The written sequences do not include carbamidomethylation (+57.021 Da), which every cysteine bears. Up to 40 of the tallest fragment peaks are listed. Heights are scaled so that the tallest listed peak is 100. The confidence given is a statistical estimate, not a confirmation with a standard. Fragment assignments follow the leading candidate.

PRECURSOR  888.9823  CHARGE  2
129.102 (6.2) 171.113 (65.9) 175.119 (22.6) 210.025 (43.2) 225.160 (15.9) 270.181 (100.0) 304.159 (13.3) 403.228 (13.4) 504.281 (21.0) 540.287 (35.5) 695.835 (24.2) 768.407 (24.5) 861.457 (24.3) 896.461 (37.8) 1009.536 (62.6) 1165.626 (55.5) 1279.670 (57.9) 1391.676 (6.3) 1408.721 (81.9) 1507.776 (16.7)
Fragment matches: 175.12 [y1], 304.16 [y2], 403.23 [y3], 540.29 [y4], 768.41 [y6], 896.46 [y7], 1009.54 [y8], 1165.63 [y10], 1279.67 [y11], 1408.72 [y12], 1507.78 [y13], 171.11 [b2], 270.18 [b3], 1391.68 [y12-NH3]
Sequences that fit:
* VAVVENGVLQEVHVER, probability 0.99
Chemical formula: C77H129N23O25 | Calculated monoisotopic mass: 1775.9530 Da | Share of listed intensity explained: 81% | Bond coverage: 12 of 15 | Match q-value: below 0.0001 | Taxon: Pseudomonas putida | Measured neutral mass: 1775.950 Da | Order not shown by the fragments: V1-A2, G7-V8, E11-V12

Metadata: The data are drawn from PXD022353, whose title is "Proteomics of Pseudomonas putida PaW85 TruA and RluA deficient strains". The sample is from Pseudomonas putida KT2440. Sample conditions: strain: PaW85 (KT2440 isogenic); material: whole cells; genotype: truA deletion; medium: M9 glucose + casamino acids; time: mid-log phase. The sample was digested using trypsin. Acquisition was done on LTQ Orbitrap XL.